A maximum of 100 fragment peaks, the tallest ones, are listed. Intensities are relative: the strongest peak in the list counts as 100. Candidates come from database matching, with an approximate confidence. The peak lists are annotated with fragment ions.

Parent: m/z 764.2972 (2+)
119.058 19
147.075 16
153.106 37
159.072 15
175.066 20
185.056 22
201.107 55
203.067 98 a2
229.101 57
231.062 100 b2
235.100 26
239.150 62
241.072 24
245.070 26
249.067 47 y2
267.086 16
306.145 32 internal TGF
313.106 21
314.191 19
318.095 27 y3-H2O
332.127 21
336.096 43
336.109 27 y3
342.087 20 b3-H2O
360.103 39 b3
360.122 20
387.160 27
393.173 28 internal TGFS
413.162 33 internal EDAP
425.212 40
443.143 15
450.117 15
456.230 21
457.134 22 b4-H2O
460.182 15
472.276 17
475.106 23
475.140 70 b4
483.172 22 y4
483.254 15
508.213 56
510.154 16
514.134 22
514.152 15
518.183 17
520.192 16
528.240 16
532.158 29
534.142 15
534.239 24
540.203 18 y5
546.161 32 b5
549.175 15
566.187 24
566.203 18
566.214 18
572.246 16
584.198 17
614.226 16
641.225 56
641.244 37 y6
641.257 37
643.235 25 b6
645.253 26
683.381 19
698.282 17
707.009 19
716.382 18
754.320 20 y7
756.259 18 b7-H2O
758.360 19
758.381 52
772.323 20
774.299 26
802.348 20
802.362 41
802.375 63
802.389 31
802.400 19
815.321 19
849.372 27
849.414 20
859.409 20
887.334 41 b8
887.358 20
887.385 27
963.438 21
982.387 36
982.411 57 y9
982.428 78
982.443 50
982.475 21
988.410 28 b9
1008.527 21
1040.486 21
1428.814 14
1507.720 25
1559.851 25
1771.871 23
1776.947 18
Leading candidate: DDEDAPMITGFSDD
Reliability: confident
Theoretical neutral mass: 1526.5719 Da | Explained intensity: 29% | Cleavages seen: 11 of 13 | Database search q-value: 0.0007 | Residues the ladder does not order: none

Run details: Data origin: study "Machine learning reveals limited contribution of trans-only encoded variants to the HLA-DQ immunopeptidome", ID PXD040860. Sample species: Homo sapiens. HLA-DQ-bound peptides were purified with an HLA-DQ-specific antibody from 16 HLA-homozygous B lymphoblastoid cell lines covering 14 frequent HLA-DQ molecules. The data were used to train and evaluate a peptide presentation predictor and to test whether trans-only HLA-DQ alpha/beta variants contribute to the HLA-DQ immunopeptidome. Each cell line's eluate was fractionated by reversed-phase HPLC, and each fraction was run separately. Sample conditions: run type: fraction series; strain: IHW09075; material: HLA-homozygous B lymphoblastoid cells; medium: RPMI with 15% fetal bovine serum and sodium pyruvate; extract: HLA-DQ-bound peptides (SPVL3 antibody affinity eluate); fraction: RP-HPLC fraction 21. No enzymatic digestion preceded the measurement of these peptides. MS used: TripleTOF 5600.